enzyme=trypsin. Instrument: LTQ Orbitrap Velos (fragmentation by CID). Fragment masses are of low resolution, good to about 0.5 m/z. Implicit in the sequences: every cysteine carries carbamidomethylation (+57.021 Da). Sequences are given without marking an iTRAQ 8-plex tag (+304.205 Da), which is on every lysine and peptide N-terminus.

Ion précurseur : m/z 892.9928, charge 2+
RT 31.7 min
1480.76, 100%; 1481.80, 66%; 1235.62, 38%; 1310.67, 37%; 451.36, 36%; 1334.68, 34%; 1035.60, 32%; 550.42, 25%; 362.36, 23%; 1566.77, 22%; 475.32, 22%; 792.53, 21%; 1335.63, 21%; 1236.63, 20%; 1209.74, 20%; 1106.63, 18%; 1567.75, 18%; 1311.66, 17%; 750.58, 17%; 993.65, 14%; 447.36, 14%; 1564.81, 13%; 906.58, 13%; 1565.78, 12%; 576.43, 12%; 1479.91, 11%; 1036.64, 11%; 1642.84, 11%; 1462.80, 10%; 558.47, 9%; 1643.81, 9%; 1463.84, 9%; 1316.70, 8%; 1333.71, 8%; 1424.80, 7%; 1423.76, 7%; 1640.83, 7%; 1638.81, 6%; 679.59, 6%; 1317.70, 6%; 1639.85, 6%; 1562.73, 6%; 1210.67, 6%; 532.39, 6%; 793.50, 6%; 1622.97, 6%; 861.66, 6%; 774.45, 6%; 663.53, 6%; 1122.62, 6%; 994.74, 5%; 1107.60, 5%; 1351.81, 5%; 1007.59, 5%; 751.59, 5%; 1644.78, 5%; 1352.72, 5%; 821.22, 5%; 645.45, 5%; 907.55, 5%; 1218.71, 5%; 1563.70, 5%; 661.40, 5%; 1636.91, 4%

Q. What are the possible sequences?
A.
1) GITSENEAEVK (confidence 0.99)

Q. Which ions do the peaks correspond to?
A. 362.36 [b1], 447.36 [a2], 451.36 [y1], 475.32 [b2], 532.39 [y2-H2O], 550.42 [y2], 558.47 [b3-H2O], 576.43 [b3], 645.45 [b4-H2O], 661.40 [y3-H2O], 663.53 [b4], 679.59 [y3], 750.58 [y4], 751.59 [y4+i], 774.45 [b5-H2O], 792.53 [b5], 793.50 [b5+i], 861.66 [y5-H2O], 906.58 [b6], 907.55 [b6+i], 993.65 [y6], 994.74 [y6+i], 1007.59 [a7], 1035.60 [b7], 1036.64 [b7+i], 1106.63 [b8], 1107.60 [b8+i], 1122.62 [y7], 1209.74 [y8], 1210.67 [y8+i], 1218.71 [b9-NH3], 1235.62 [b9], 1236.63 [b9+i], 1310.67 [y9], 1311.66 [y9+i], 1316.70 [b10-H2O], 1334.68 [b10], 1335.63 [b10+i], 1423.76 [y10], 1424.80 [y10+i]